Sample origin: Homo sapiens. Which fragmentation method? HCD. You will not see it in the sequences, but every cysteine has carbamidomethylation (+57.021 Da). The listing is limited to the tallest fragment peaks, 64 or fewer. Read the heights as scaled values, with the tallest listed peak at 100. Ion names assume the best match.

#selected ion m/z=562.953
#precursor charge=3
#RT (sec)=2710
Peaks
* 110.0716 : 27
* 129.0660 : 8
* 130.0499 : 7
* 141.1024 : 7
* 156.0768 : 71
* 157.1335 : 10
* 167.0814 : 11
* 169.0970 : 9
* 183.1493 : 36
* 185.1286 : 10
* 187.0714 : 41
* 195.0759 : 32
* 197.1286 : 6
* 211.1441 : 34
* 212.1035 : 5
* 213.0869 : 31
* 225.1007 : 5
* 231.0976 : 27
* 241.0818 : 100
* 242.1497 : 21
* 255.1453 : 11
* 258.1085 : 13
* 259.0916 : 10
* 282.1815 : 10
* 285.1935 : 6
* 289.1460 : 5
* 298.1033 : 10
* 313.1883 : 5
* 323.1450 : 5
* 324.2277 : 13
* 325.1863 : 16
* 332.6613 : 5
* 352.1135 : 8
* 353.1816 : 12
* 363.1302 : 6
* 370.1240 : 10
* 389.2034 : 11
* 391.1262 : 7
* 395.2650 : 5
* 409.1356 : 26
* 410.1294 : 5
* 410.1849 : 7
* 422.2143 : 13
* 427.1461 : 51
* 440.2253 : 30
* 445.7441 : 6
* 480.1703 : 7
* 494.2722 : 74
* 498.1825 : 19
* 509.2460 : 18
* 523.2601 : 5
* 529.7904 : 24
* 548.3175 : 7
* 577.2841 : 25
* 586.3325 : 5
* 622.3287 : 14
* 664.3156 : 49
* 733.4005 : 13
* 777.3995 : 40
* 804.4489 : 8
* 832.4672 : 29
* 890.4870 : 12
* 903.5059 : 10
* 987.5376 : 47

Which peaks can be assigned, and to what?
156.0768 → y(1) +H
255.1453 → y(2) +V
440.2253 → y(4) +GQ
577.2841 → y(5) +H
289.1460 → y(5)++
664.3156 → y(6) +S
332.6613 → y(6)++
777.3995 → y(7) +L
389.2034 → y(7)++
890.4870 → y(8) +L
445.7441 → y(8)++
987.5376 → y(9) +P
494.2722 → y(9)++
529.7904 → y(10)++ +A
586.3325 → y(11)++ +L
259.0916 → b(2) +EE
422.2143 → y(4)-H2O
212.1035 → y(4)-NH3++
241.0818 → b(2)-H2O
370.1240 → b(3)-H2O
427.1461 → b(4)-H2O
498.1825 → b(5)-H2O
231.0976 → a(2)
129.0660 → internal GA
141.1024 → internal AP-CO
157.1335 → internal AL-CO
169.0970 → internal AP
183.1493 → internal PL-CO
185.1286 → internal AL
187.0714 → internal EG
211.1441 → internal PL
242.1497 → internal GAL
258.1085 → internal EGA
282.1815 → internal LAP
313.1883 → internal GALA
323.1450 → internal HGQ
324.2277 → internal PLL
395.2650 → internal LAPL
548.3175 → internal PLLSH
110.0716 → immonium H

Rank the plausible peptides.
EEEGALAPLLSHGQVH (99%)

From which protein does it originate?
AP-1 complex subunit mu-2 (AP1M2, Q9Y6Q5), residues 41 to 56.

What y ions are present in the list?
y1, y2, y4, y5, y6, y7, y8, y9, y10 and y11.

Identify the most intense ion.
The ion observed at m/z 241.0818 is b(2)-H2O. It represents the first 2 residues (EE), charge 1+ after loss of water.

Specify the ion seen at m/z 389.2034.
m/z 389.2034 is y(7)++: the last 7 residues (LSHGQVH), charge 2+.